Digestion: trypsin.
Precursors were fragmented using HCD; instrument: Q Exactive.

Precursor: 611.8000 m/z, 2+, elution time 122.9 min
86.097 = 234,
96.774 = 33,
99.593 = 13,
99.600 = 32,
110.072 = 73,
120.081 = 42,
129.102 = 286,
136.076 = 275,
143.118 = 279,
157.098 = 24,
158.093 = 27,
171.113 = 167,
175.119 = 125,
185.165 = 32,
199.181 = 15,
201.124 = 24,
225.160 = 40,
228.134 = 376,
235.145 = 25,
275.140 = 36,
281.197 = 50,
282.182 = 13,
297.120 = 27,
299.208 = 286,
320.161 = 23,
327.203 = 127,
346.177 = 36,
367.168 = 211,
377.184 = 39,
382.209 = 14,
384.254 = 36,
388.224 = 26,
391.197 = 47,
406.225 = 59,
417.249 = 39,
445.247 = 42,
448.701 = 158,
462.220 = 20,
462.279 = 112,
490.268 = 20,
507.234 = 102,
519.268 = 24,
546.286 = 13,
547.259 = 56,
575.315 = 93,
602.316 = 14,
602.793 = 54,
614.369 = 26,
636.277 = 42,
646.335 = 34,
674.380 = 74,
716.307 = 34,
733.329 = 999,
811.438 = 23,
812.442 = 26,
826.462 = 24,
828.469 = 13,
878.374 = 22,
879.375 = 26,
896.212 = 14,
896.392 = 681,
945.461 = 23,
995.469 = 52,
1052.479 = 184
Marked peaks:
| m/z | ion |
|---|---|
| 175.119 | y1 |
| 507.234 | y4 |
| 636.277 | y5 |
| 733.329 | y6 |
| 367.168 | y6²⁺ |
| 896.392 | y7 |
| 448.701 | y7²⁺ |
| 995.469 | y8 |
| 1052.479 | y9 |
| 171.113 | b2 |
| 228.134 | b3 |
| 327.203 | b4 |
| 490.268 | b5 |
| 158.093 | y1-NH3 |
| 716.307 | y6-NH3 |
| 143.118 | a2 |
| 299.208 | a4 |
| 602.793 | parent-H2O²⁺ |
| 129.102 | internal GV-CO |
| 157.098 | internal GV |
| 320.161 | internal GVY |
| 86.097 | imm(L/I) |
| 136.076 | imm(Y) |
Candidate: GLGVYPENM[Oxidation]AR
Estimated confidence: 99%
Other possibilities: none close
Chemical formula: C52H83N15O17S
Calculated mass: 1221.5812 Da
Precursor mass error: +3.5 ppm
Intensity explained: 77%
Bond coverage: 7 of 10
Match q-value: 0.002
Neutral mass: 1221.585 Da
Cleavage: one end was not made by the enzyme